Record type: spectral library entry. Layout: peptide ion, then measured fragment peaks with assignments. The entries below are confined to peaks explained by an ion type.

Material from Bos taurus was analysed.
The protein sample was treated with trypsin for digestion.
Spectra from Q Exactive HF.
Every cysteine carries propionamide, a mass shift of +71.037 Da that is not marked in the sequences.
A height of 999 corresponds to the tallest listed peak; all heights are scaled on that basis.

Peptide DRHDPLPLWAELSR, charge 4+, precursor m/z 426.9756
159.091 999 immonium W
175.118 294 y1
183.149 216 int. PL-CO
201.087 121 int. AE
211.143 165 int. PL
245.122 112 y2-NH3
262.151 247 y2
262.615 114 b4++
311.140 146 b5++
367.682 556 b6++
375.233 429 y3
416.206 600 b7++
472.748 245 b8++
504.276 591 y4
524.221 216 b4
575.313 615 y5
621.272 115 b5
734.359 633 b6
944.492 194 b8
ID confidence: 0.99

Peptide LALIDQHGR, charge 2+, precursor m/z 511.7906
84.045 151 immonium Q-NH3
86.097 999 immonium L/I
110.071 118 immonium H
157.133 199 a2
175.119 296 y1
185.128 225 b2
298.210 113 b3
363.186 92 y6++
419.728 96 y7++
497.255 107 y4
612.283 260 y5
725.369 169 y6
838.450 109 y7
ID confidence: 0.99

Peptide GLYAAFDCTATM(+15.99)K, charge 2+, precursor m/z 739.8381
120.081 98 immonium F
129.102 226 y1-H2O
136.076 999 immonium Y
143.118 120 a2
147.113 211 y1
171.111 108 b2
207.112 89 int. YA-CO
235.108 163 int. YA
249.091 82 int. TM(+15.99)
294.145 78 y2
334.177 331 b3
405.215 105 b4
856.364 141 y7
939.428 152 y8-CH4SO
1003.412 229 y8
1010.459 120 y9-CH4SO
1074.458 217 y9
1081.497 98 y10-CH4SO
1145.492 100 y10
ID confidence: 0.99

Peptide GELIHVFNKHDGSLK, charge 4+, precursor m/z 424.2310
120.081 413 immonium F
129.102 892 y1-H2O
130.086 400 y1-NH3
147.113 776 y1
159.076 945 a2
173.128 194 int. SL-CO
187.071 423 b2
201.123 288 int. SL
209.141 351 int. HV-CO
237.134 388 int. HV
251.150 241 int. IH
328.671 328 y6++
364.233 306 int. LIH
404.249 221 y4
427.894 999 y11+++
465.590 259 y12+++
465.924 298 y12+++ isotope
503.283 158 y13+++
519.277 224 y5
523.276 178 y9++
572.807 463 y10++
632.828 123 y11-NH3++
641.336 518 y11++
656.330 281 y6
1045.547 153 y9
ID confidence: 0.99